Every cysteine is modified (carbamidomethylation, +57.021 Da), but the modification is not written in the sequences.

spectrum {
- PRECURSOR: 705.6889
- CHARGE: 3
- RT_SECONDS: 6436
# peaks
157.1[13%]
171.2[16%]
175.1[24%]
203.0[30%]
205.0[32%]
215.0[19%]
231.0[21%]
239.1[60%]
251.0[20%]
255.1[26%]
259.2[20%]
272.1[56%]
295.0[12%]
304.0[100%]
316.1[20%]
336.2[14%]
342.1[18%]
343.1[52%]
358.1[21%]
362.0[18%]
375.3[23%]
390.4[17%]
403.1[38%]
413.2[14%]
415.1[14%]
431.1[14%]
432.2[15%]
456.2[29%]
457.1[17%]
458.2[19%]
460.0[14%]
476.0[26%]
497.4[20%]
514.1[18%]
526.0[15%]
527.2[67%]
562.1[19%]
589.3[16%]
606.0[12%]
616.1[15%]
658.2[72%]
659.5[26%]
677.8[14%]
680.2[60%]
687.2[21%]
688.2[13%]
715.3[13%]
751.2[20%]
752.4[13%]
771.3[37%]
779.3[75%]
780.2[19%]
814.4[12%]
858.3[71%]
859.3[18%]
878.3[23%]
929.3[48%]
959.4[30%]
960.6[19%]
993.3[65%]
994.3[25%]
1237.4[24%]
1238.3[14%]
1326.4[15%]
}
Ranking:
#1 RM(+15.99)GDFGVVDYTSLMALAPR	near certain
Modified residues: oxidation on M2
Monoisotopic mass: 2114.0289 Da
Explained intensity: 60%
Bonds covered: 15 of 18
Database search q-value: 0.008
Protein match: Putative major head protein (ORF122, F1D1E5)
Measured neutral mass: 2114.045 Da
Cleavage: one end was not made by the enzyme
Stretches of unproven order: R1-M2, G3-D4, F5-G6
Fragment ions:
175.1  y1
272.1  y2
343.1  y3
456.2  y4
527.2  y5
658.2  y6
771.3  y7
858.3  y8
959.4  y9
562.1  y10^2
1237.4  y11
304.0  b2
476.0  b4
239.1  b4^2
680.2  b6
779.3  b7
878.3  b8
993.3  b9
497.4  b9^2
157.1  y1-H2O
255.1  y2-NH3
751.2  a7
780.2  b7 isotope
859.3  y8 isotope
960.6  y9 isotope
994.3  b9 isotope
1238.3  y11 isotope

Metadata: Organisms in this study: Vibrio cholerae O1 biovar El Tor str. N16961 and Vibrio phage ICP1_2006_E. Conditions of this sample: strain: ICP1_2006_Dha_E deltaCRISPR deltacas2-3; material: purified ICP1 virions; genotype: PLE-negative host; treatment: infection with ICP1_2006_Dha_E deltaCRISPR deltacas2-3 at MOI 2.5. Peptides were generated by digestion with trypsin. The fragmentation method was HCD, and the measurements were made on Orbitrap Fusion Lumos. Fragment masses are of low resolution, good to about 0.5 m/z.